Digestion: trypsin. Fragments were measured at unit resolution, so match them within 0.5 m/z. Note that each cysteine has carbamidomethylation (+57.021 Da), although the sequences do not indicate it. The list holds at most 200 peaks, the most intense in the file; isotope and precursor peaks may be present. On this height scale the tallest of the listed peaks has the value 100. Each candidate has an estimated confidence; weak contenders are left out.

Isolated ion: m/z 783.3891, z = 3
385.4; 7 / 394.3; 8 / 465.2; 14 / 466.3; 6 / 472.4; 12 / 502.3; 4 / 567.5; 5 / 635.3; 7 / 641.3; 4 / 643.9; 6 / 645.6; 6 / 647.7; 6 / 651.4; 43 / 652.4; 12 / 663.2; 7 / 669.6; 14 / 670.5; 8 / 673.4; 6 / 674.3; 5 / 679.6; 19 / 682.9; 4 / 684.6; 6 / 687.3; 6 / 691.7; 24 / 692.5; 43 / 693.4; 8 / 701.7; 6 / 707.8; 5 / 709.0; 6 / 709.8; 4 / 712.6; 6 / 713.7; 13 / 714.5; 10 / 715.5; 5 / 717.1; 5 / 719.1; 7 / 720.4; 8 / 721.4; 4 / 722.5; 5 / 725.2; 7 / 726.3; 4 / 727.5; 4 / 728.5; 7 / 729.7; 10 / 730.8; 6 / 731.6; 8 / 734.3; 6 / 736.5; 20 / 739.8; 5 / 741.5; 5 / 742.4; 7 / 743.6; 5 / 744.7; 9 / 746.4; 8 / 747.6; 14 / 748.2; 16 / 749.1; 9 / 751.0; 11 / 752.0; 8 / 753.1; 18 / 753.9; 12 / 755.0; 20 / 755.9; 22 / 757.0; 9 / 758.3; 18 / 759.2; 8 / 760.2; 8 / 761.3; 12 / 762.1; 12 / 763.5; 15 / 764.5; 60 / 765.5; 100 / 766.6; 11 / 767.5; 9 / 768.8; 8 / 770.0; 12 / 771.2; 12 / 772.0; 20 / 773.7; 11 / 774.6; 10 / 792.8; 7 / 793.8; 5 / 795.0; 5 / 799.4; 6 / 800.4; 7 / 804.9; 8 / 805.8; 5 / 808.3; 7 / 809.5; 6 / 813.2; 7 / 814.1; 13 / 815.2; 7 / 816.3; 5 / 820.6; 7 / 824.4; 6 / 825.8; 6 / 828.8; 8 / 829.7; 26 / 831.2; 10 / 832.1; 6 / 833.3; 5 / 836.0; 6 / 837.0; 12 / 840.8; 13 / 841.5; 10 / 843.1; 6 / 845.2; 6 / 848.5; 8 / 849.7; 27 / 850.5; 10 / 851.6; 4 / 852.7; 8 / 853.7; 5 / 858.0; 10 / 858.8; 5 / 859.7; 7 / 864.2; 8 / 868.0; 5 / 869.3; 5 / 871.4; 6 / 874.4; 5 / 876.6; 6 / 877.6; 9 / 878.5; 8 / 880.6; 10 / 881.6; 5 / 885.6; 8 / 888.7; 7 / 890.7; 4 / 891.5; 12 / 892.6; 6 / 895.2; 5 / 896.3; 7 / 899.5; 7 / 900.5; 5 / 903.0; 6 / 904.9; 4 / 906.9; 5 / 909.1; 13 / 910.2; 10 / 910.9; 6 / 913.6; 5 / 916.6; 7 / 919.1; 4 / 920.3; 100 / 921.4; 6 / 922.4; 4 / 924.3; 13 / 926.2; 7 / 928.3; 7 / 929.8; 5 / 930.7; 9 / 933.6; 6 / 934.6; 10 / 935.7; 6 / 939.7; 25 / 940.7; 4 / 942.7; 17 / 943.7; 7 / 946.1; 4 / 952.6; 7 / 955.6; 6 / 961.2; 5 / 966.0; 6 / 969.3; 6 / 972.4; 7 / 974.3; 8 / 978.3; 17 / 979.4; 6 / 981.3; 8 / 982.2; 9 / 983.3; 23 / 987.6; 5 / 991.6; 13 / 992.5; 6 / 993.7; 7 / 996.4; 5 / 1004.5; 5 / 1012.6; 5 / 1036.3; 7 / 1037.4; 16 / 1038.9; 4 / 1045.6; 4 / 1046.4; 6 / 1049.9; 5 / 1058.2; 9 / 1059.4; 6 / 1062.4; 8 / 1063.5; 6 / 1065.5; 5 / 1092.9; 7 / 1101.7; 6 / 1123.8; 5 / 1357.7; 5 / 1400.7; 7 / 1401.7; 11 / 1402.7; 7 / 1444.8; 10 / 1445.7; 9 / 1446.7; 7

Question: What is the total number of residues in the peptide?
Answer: Peptide length = 23 residues.

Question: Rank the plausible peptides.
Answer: GGGSGADAFKPLEVANLLWACSK
Conf.: very strong, 99%

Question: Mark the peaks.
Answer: y3 (394.3) | y4 (465.2) | y4 iso1 (466.3) | b7 (502.3) | y5 (651.4) | y5 iso1 (652.4) | b15++ (679.6) | b9 (720.4) | b9 iso1 (721.4) | b16++ (736.5) | y13++ (751.0) | y6 (764.5) | b10 (848.5) | b18++ (849.7) | y7 (877.6) | y16++ (924.3) | b19++ (942.7) | b20++ (978.3) | y8 (991.6) | y8 iso1 (992.5) | b21++ (1058.2) | b15 (1357.7)

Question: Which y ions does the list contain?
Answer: y3, y4, y5, y6, y7, y8, y13 and y16.

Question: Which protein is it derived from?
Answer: Uncharacterized protein (CHLRE_10g432400v5, A0A2K3D9Y3), residues 484 to 506.

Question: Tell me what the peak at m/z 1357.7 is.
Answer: Assignment for m/z 1357.7: b15, i.e. the first 15 residues (GGGSGADAFKPLEVA), charge 1+.